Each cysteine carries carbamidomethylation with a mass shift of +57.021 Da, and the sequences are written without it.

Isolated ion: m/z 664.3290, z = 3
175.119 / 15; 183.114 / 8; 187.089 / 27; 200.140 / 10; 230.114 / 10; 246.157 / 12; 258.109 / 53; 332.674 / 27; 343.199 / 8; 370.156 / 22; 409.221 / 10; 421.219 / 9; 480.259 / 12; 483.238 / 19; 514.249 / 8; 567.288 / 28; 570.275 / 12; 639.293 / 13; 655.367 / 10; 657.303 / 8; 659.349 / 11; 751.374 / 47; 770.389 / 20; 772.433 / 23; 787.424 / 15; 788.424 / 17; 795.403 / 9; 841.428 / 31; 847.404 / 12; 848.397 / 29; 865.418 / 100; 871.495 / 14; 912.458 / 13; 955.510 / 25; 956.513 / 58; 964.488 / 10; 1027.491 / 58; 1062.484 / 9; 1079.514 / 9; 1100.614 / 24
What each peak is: 175.119 -> y1, 246.157 -> y2, 258.109 -> int AAD, 332.674 -> y6 2+, 343.199 -> int SLAA, 370.156 -> b3, 409.221 -> y3, 421.219 -> b8 2+, 480.259 -> y4, 483.238 -> b4, 514.249 -> b10 2+, 567.288 -> y5, 570.275 -> b5, 639.293 -> b6-H2O, 657.303 -> b6, 751.374 -> y7, 770.389 -> b7, 841.428 -> b8, 847.404 -> y8-H2O, 848.397 -> y8-NH3, 865.418 -> y8, 912.458 -> b9, 964.488 -> y9, 1027.491 -> b10, 1062.484 -> y10-NH3, 1079.514 -> y10
Likeliest peptide: MTHLSSLAADVNSPSAYAR (firm, 99%)
Elemental formula: C84H135N25O29S | Calculated monoisotopic mass: 1989.9578 Da | Precursor mass error: +3.7 ppm | Matched intensity: 70% | Protein's organism: Brucella abortus | Stretches of unproven order: M1-H3

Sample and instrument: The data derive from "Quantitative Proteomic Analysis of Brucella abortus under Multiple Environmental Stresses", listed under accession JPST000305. The sample was sourced from Brucella abortus. Sample conditions: strain: 104-M; material: cells. The sample was digested using trypsin. Which instrument? Q Exactive.